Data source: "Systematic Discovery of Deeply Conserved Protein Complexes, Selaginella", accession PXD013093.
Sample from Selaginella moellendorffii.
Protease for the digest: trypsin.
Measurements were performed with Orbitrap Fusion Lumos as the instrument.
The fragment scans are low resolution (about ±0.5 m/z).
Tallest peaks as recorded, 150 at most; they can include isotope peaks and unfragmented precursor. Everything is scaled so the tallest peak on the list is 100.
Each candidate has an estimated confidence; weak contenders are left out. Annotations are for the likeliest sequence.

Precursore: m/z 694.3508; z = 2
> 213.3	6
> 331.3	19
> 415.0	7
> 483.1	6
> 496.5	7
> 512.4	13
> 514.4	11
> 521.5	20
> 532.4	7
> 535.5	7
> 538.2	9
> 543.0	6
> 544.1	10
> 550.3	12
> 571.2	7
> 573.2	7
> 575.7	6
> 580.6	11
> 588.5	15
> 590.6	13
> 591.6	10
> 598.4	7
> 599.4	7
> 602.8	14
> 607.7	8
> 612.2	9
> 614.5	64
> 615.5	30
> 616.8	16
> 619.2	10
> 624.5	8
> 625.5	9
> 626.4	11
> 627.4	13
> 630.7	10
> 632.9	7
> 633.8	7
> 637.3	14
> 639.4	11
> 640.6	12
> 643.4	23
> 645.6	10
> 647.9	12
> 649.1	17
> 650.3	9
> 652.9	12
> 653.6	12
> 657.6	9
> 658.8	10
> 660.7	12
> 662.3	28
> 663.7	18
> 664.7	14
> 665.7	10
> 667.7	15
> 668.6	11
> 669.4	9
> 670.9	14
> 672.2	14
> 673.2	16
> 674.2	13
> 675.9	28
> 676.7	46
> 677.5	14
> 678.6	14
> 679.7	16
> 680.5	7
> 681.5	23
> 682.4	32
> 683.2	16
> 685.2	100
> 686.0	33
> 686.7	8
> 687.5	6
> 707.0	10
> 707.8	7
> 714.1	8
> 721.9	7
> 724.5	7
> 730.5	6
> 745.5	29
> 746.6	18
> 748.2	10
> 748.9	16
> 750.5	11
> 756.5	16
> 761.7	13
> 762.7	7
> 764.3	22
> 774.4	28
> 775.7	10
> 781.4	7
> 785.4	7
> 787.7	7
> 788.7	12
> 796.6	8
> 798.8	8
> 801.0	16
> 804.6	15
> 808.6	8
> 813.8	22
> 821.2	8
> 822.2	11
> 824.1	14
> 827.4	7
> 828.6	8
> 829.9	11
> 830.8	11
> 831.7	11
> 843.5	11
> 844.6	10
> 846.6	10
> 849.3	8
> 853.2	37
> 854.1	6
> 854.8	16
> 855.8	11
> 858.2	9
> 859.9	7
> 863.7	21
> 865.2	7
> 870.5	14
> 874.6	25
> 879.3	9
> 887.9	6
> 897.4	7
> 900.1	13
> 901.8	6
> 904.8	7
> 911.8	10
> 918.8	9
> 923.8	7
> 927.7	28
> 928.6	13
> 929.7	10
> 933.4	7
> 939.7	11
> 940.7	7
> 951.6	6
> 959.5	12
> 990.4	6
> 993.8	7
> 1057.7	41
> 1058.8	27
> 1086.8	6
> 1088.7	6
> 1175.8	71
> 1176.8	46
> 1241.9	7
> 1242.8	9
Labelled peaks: 213.3 = b2 | 331.3 = y3 | 614.5 = y5 | 615.5 = y5 iso1 | 643.4 = b6 | 685.2 = precursor-H2O^2+ | 745.5 = y6 | 746.6 = y6 iso1 | 756.5 = b7-H2O | 774.4 = b7 | 844.6 = y7 | 959.5 = y8 | 1057.7 = b9 | 1058.8 = b9 iso1 | 1088.7 = y9 | 1175.8 = y10 | 1176.8 = y10 iso1
First choice: IVSEDVMPWPSK
Confidence: 99%
Modifications: none
Bond coverage: 7 of 11
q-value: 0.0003
Observed mass: 1386.687 Da